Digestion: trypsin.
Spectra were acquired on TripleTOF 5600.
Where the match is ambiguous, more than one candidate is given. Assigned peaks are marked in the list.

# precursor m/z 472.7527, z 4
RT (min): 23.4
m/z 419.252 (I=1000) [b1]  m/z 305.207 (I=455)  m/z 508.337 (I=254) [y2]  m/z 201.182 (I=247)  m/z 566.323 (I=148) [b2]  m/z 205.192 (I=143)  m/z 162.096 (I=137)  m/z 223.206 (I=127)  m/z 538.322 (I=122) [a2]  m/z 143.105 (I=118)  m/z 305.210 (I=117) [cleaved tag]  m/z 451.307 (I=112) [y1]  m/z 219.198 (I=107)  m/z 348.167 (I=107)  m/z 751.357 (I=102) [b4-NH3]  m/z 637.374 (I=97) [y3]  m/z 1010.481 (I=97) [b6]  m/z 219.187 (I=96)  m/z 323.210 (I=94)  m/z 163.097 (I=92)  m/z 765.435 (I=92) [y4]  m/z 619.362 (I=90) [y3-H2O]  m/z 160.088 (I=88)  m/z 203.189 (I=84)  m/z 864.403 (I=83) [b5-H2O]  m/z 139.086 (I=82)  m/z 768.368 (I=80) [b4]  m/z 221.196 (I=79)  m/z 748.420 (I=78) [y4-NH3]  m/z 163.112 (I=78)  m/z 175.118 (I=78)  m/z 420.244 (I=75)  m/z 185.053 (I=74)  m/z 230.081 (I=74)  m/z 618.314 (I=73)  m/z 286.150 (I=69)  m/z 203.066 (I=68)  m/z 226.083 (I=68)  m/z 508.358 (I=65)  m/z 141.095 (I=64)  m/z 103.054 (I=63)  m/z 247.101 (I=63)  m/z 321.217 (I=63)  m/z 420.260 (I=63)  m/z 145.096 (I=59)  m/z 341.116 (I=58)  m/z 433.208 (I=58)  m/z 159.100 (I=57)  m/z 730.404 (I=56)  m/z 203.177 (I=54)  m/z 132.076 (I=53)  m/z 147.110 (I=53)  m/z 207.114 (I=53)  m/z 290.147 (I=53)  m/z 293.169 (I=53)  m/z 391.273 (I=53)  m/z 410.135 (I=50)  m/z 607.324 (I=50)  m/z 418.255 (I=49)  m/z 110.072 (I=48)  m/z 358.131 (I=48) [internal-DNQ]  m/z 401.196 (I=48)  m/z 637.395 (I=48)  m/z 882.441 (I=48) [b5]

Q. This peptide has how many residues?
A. 11 residues long.

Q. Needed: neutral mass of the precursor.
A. With 1.00728 as the proton mass, (m/z − 1.00728) × 4 = 1886.982 Da.

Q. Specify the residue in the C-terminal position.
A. K = lysine.

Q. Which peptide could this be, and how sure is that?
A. [iTRAQ8plex]-NFSDNQLQEGK[iTRAQ8plex]
Chance of being right: 0.99
Not ruled out: nothing close

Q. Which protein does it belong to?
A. Transgelin (TAGLN2, A0ABI7XMM5), residues 229 to 239.

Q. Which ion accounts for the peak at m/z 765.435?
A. The peak at m/z 765.435 is the ion y4, which here means the last 4 residues (QEGK), charge 1+.

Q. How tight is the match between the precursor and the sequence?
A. The theoretical value, m/z 472.7560, yields a relative error of -6.9 ppm.

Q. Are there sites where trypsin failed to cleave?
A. There are none.